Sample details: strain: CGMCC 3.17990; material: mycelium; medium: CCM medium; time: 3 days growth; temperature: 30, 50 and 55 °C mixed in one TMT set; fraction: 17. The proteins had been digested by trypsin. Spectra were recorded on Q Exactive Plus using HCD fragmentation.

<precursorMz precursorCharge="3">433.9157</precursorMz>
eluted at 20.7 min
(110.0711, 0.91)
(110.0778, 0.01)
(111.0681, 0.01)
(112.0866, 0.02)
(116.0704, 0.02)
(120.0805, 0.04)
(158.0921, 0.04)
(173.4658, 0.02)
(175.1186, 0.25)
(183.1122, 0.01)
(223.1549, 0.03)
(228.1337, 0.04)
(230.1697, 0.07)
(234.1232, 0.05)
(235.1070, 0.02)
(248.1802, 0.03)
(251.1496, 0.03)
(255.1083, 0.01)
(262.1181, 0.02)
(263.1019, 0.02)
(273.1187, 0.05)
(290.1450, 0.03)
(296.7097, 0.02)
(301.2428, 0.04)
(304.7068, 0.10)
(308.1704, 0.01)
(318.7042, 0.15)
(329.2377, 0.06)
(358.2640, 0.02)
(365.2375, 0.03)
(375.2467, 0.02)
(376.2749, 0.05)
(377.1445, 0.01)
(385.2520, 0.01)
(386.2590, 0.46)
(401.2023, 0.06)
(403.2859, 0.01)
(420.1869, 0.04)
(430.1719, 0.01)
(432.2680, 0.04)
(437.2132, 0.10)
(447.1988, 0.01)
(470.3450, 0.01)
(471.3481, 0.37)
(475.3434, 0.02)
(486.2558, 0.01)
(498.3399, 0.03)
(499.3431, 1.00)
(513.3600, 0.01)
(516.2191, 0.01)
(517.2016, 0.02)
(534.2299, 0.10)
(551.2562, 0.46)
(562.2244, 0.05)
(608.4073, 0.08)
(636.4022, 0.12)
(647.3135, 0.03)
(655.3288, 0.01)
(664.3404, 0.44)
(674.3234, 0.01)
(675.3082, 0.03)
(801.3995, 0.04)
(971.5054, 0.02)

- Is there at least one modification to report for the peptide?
  Yes, the peptide bears a TMT 6/10/11-plex tag on the N-terminus.

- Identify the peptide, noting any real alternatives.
  [+229.1629]-VGLHLNFDR
Assignment confidence: near certain

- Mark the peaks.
  499.3431 [b(3)]; 110.0711 [Imm-H]; 551.2562 [y(4)]; 386.2590 [b(2)]; 664.3404 [y(5)]; 471.3481 [a(3)]; 175.1186 [y(1)]; 318.7042 [b(4)++]; 636.4022 [b(4)]; 534.2299 [y(4)-NH3]; 437.2132 [y(3)]; 608.4073 [a(4)]; 230.1697 [tag ion]; 329.2377 [b(1)]; 401.2023 [y(6)++]; 273.1187 [y(2)-NH3]; 234.1232 [internal NF-CO]; 801.3995 [y(6)]; 301.2428 [a(1)]; 420.1869 [y(3)-NH3]; 120.0805 [Imm-F]; 228.1337 [internal LN]; 158.0921 [y(1)-NH3]; 432.2680 [b(6)++]; 647.3135 [y(5)-NH3]; 290.1450 [y(2)]; 223.1549 [internal LH-CO]; 251.1496 [internal LH]; 262.1181 [internal NF]; 112.0866 [Imm-R-NH3]; 971.5054 [y(8)]; 235.1070 [internal FD-CO]; 263.1019 [internal FD]; 358.2640 [a(2)]; 375.2467 [b(5)++]; 486.2558 [y(8)++]; 377.1445 [internal NFD]; 308.1704 [internal GLH]

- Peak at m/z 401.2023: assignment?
  The ion y(6)++ gives the peak at m/z 401.2023; it corresponds to the last 6 residues (HLNFDR), charge 2+.

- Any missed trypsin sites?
  No, none.

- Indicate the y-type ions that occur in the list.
  y1, y2, y3, y4, y5, y6 and y8.